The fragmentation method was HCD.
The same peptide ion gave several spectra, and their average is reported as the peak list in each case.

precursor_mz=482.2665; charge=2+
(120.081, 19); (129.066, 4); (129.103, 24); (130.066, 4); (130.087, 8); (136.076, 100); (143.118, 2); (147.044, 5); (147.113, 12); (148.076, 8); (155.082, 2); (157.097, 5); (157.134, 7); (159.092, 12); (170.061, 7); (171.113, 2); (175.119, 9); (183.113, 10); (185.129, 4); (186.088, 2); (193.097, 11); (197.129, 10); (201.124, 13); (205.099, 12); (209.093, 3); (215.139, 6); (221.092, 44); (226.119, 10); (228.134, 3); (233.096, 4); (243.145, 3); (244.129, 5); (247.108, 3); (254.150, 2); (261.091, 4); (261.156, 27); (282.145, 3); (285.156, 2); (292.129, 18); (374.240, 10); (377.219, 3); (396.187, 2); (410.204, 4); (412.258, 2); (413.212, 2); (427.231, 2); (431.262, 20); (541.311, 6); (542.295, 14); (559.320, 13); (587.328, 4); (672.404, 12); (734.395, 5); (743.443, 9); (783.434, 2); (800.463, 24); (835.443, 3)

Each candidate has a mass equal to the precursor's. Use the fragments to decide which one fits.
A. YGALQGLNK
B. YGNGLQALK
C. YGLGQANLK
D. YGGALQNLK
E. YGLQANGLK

A, YGALQGLNK.

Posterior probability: 0.99
Peak annotations:
mz,ion
129.066,GA internal
129.103,y1-H2O
130.087,y1-NH3
136.076,Imm-Y
143.118,GL-CO internal
147.113,y1
157.134,AL-CO internal
171.113,GL internal
185.129,AL internal
186.088,QG internal
193.097,a2
221.092,b2
228.134,LN internal
243.145,y2-H2O
244.129,y2-NH3
261.156,y2
285.156,GLN internal
292.129,b3
374.240,y3
412.258,LQGL internal
413.212,QGLN internal
431.262,y4
542.295,y5-NH3
559.320,y5
672.404,y6
743.443,y7
783.434,y8-NH3
800.463,y8